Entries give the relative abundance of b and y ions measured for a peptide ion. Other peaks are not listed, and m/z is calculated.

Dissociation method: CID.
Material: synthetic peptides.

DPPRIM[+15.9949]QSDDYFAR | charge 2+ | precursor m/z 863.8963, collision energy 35
    246.1561,1 y2
    310.1397,1 b3
    393.2245,2 y3
    437.1905,10 y7^2
    466.2408,2 b4
    471.2291,2 b8^2
    501.2198,1 y8^2
    556.2878,100 y4
    579.3250,1 b5
    586.2560,2 b10^2
    631.2795,2 y10^2
    667.7877,10 b11^2
    671.3148,68 y5
    709.3301,29 y11^2
    726.3604,3 b6
    741.3219,6 b12^2
    757.8564,38 y12^2
    786.3417,7 y6
    873.3737,1 y7
    941.4509,30 b8
    1001.4323,1 y8
    1056.4779,69 b9
    1148.4677,2 y9
    1171.5048,35 b10
    1261.5518,1 y10
    1334.5681,6 b11
    1417.6528,1 y11
    1552.6737,3 b13

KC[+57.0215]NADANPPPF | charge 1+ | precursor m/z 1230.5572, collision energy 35
    360.1918,3 y3
    403.1758,1 b3
    457.2445,37 y4
    474.2129,2 b4
    571.2875,7 y5
    589.2399,13 b5
    642.3246,4 y6
    660.2770,12 b6
    757.3515,59 y7
    774.3199,100 b7
    828.3887,1 y8
    871.3727,30 b8
    942.4316,1 y9
    968.4254,9 b9
    1065.4781,4 b10
    1102.4623,2 y10

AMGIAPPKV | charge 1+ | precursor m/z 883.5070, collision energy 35
    246.1812,1 y2
    260.1064,1 b3
    343.2340,7 y3
    373.1904,1 b4
    440.2867,100 y4
    444.2275,1 b5
    511.3239,14 y5
    541.2803,3 b6
    624.4079,1 y6
    638.3331,1 b7
    681.4294,6 y7
    766.4280,2 b8
    812.4698,1 y8

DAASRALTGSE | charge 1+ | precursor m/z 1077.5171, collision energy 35
    345.1405,1 b4
    393.1616,1 y4
    501.2416,3 b5
    506.2457,1 y5
    572.2787,1 b6
    577.2828,1 y6
    685.3628,2 b7
    733.3839,2 y7
    786.4105,1 b8
    820.4159,2 y8
    843.4319,2 b9
    891.4531,3 y9
    930.4639,6 b10
    962.4902,100 y10

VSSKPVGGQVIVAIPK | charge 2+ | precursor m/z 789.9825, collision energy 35
    244.1656,10 y2
    274.1397,1 b3
    357.2496,2 y3
    402.2347,3 b4
    420.7323,1 b9^2
    428.2867,2 y4
    434.2867,1 y8^2
    470.2665,2 b10^2
    491.3082,1 y10^2
    499.2875,2 b5
    526.8086,2 b11^2
    527.3552,4 y5
    540.8424,1 y11^2
    576.3428,2 b12^2
    589.3688,6 y12^2
    598.3559,4 b6
    611.8613,3 b13^2
    640.4392,2 y6
    653.4163,9 y13^2
    655.3774,2 b7
    668.4034,1 b14^2
    696.9323,11 y14^2
    712.3988,1 b8
    739.5076,2 y7
    740.4483,4 y15^2
    840.4574,3 b9
    867.5662,1 y8
    924.5877,5 y9
    939.5258,4 b10
    981.6091,13 y10
    1052.6099,5 b11
    1080.6776,5 y11
    1151.6783,5 b12
    1177.7303,100 y12
    1222.7155,8 b13
    1305.8253,1 y13
    1335.7994,46 b14
    1392.8573,1 y14
    1432.8522,1 b15

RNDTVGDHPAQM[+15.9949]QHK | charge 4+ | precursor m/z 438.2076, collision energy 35
    136.0793,1 b2^2
    147.1128,1 y1
    206.6188,1 y3^2
    229.7796,5 y5^3
    244.1166,8 b4^2
    253.4586,1 y6^3
    271.1513,7 b2
    280.1365,1 y4^2
    285.8096,1 y7^3
    293.6508,3 b5^2
    331.4897,6 b9^3
    331.4959,6 y8^3
    355.1687,1 b10^3
    369.8382,2 y9^3
    379.6750,1 b7^2
    379.6843,1 y6^2
    386.1783,8 b3
    388.8453,6 y10^3
    412.2303,1 y3
    421.8681,5 y11^3
    448.2045,1 b8^2
    455.5507,17 y12^3
    487.2259,31 b4
    489.5529,2 b13^3
    493.8930,1 y13^3
    496.7309,10 b9^2
    496.7402,10 y8^2
    535.2392,3 b14^3
    554.2537,4 y9^2
    559.2657,1 y4
    582.7643,100 y10^2
    586.2944,3 b5
    596.2787,2 b11^2
    632.2986,17 y11^2
    643.3158,1 b6
    740.3359,1 y13^2
    758.3428,2 b7
    758.3614,2 y6
    797.3574,1 y14^2
    855.4141,1 y7

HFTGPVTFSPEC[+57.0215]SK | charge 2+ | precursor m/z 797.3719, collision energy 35
    234.1448,1 y2
    285.1346,36 b2
    386.1823,5 b3
    394.1755,5 y3
    443.2037,3 b4
    444.2242,1 b8^2
    523.2181,1 y4
    527.7473,1 y9^2
    540.2565,1 b5
    576.2737,1 y10^2
    600.7878,1 b11^2
    604.7844,2 y11^2
    620.2708,22 y5
    639.3250,11 b6
    655.3083,1 y12^2
    680.8032,1 b12^2
    707.3029,20 y6
    724.3192,1 b13^2
    728.8425,16 y13^2
    740.3726,6 b7
    854.3713,13 y7
    887.4410,11 b8
    955.4189,23 y8
    974.4730,17 b9
    1054.4874,3 y9
    1071.5258,1 b10
    1151.5402,21 y10
    1200.5684,7 b11
    1208.5616,47 y11
    1309.6093,100 y12
    1360.5990,4 b12
    1447.6311,3 b13
    1456.6777,10 y13

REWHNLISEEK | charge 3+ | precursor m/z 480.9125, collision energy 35
    147.1128,3 y1
    203.1026,1 y3^2
    246.6187,1 y4^2
    276.1554,33 y2
    286.1510,9 b2
    303.1607,1 y5^2
    305.1483,21 b4^2
    362.1697,96 b5^2
    405.1980,33 y3
    416.7242,3 y7^2
    418.7117,100 b6^2
    472.2303,13 b3
    475.2538,49 b7^2
    485.2536,1 y8^2
    492.2300,29 y4
    518.7698,8 b8^2
    578.2933,14 y9^2
    583.2911,59 b9^2
    605.3141,54 y5
    609.2892,21 b4
    642.8146,1 y10^2
    647.8124,23 b10^2
    718.3981,21 y6
    723.3322,4 b5
    832.4411,18 y7
    836.4162,4 b6
    949.5002,4 b7
    969.5000,1 y8
    1036.5323,1 b8
    1165.5748,1 b9

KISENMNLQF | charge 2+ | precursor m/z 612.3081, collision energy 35
    242.1863,4 b2
    294.1448,4 y2
    329.2183,4 b3
    352.1758,2 b6^2
    409.1973,3 b7^2
    458.2609,4 b4
    521.2719,28 y4
    529.7686,100 b9^2
    572.3038,14 b5
    703.3444,2 b6
    766.3552,5 y6
    817.3873,5 b7
    895.3978,4 y7
    930.4713,10 b8
    982.4299,3 y8
    1058.5299,11 b9
    1095.5139,2 y9

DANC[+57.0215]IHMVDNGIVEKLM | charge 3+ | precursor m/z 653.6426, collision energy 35
    187.0713,3 b2
    196.1223,1 y3^2
    263.1424,9 y2
    301.1143,2 b3
    310.1778,4 y5^2
    356.1476,3 b6^2
    366.7198,5 y6^2
    391.2374,7 y3
    395.2306,2 y7^2
    452.2520,2 y8^2
    461.1449,10 b4
    471.2020,8 b8^2
    520.2800,21 y4
    528.7155,5 b9^2
    559.2997,5 y10^2
    585.7369,12 b10^2
    614.2477,24 b11^2
    619.3484,99 y5
    670.7897,33 b12^2
    693.3494,6 y12^2
    711.2879,12 b6
    720.3239,8 b13^2
    732.4324,15 y6
    749.8915,6 y13^2
    784.8452,19 b14^2
    789.4539,7 y7
    829.9068,6 y14^2
    842.3284,4 b7
    848.8927,41 b15^2
    886.9282,10 y15^2
    903.4968,4 y8
    905.4348,100 b16^2
    922.4468,4 y16^2
    941.3968,8 b8
    1018.5237,2 y9
    1056.4237,4 b9
    1117.5922,1 y10
    1170.4667,1 b10
    1227.4882,6 b11
    1248.6327,1 y11
    1340.5721,1 b12
    1439.6406,1 b13
    1568.6832,1 b14

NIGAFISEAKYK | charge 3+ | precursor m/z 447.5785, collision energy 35
    147.1128,1 y1
    228.1343,7 b2
    255.1577,1 y4^2
    285.1557,1 b3
    310.1761,1 y2
    319.6790,1 y5^2
    356.1928,1 b4
    363.1951,1 y6^2
    419.7371,1 y7^2
    438.2711,1 y3
    493.2713,1 y8^2
    503.2613,1 b5
    509.3082,1 y4
    516.2797,1 b10^2
    528.7899,1 y9^2
    557.3006,100 y10^2
    597.8113,1 b11^2
    613.8426,2 y11^2
    638.3508,1 y5
    703.3774,1 b7
    725.3828,1 y6
    832.4199,1 b8
    838.4669,1 y7
    985.5353,1 y8
    1031.5520,1 b10

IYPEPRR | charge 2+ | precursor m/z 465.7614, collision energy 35
    175.1190,6 y1
    277.1547,7 b2
    279.1613,1 y4^2
    327.6877,100 y5^2
    331.2201,1 y2
    374.2074,1 b3
    409.2194,23 y6^2
    428.2728,24 y3
    503.2500,3 b4
    557.3154,2 y4
    600.3028,1 b5
    654.3682,42 y5
    756.4039,4 b6
    817.4315,1 y6